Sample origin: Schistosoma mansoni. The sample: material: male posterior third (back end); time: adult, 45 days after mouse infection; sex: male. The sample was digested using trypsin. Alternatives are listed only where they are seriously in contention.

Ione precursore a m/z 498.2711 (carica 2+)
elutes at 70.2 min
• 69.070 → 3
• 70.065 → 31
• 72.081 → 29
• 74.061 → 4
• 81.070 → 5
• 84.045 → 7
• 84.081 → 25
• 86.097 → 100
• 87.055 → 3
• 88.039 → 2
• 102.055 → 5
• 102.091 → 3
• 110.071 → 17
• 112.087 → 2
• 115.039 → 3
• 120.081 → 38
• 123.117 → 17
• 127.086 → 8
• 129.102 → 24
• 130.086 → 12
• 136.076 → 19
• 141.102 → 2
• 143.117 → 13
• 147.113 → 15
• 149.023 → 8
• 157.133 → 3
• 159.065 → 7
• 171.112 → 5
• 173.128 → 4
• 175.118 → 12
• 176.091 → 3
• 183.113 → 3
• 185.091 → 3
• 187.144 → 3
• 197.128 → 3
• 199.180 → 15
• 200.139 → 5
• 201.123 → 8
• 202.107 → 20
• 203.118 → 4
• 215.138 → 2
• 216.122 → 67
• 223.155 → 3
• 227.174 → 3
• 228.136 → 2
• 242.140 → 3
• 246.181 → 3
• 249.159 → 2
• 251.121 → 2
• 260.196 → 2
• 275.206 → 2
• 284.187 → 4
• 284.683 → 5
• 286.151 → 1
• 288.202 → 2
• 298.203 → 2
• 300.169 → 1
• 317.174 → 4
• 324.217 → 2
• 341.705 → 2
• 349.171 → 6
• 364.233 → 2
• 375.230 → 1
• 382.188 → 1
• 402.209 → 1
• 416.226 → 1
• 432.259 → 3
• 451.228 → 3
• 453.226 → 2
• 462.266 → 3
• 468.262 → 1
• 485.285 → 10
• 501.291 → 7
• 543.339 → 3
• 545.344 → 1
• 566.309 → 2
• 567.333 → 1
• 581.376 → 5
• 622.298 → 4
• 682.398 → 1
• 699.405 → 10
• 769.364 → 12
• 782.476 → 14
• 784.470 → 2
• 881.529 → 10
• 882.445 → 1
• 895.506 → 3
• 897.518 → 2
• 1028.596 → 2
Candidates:
- IIFC[+57.0215]SSIR, high
Mods: carbamidomethylation on C4 | Molecular formula: C44H74N12O12S | Calculated monoisotopic mass: 994.5270 Da | Share of listed intensity explained: 27% | Bonds covered: 7 of 7 | Organism: Schistosoma mansoni | Observed mass: 994.528 Da
Fragment annotation: 86.097 is immonium L/I, 120.081 is immonium F, 199.180 is a2, 175.118 is y1, 769.364 is y6, 622.298 is y5, 462.266 is y4, 227.174 is b2, 112.087 is immonium R-NH3, 288.202 is y2, 882.445 is y7, 375.230 is y3